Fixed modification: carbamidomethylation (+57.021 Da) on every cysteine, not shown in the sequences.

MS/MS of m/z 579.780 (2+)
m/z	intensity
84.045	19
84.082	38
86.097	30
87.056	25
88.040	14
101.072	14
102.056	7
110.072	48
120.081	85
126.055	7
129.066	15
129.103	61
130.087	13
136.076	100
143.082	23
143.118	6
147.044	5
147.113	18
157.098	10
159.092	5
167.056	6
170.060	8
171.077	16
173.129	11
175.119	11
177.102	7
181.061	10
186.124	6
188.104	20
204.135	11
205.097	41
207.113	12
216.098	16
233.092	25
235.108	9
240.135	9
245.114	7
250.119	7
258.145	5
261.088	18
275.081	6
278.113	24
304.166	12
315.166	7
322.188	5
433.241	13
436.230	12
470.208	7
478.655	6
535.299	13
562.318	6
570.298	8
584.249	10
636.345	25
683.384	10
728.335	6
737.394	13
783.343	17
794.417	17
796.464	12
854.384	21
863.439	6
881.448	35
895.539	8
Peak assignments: 175.119 is y1; 322.188 is y2; 436.230 is y3; 535.299 is y4; 636.345 is y5; 737.394 is y6; 794.417 is y7; 881.448 is y8; 278.113 is b2; 863.439 is y8-H2O; 261.088 is b2-NH3; 250.119 is a2; 315.166 is internal TVN; 87.056 is immonium N; 120.081 is immonium F; 136.076 is immonium Y
Peptide call: YNSGTTVNFR - very high, 99%
Elemental formula: C50H75N15O17; Share of listed intensity explained: 37%; Bonds covered: 8 of 9; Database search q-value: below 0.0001; Source protein: Rho GTPase-activating protein 1 (arhgap1, A0A8P4KTJ4); Position in protein: 295-304; Species: Dicentrarchus labrax; Measured neutral mass: 1157.545 Da; Order not fixed by the main ion series: Y1-N2

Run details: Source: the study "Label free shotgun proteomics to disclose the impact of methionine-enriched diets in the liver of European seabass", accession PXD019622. Sample organism: Dicentrarchus labrax. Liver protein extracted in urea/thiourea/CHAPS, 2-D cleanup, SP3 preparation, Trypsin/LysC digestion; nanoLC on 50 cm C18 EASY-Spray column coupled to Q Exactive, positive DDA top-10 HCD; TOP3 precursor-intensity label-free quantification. Enzymatic digestion was performed using trypsin. Which instrument? Q Exactive.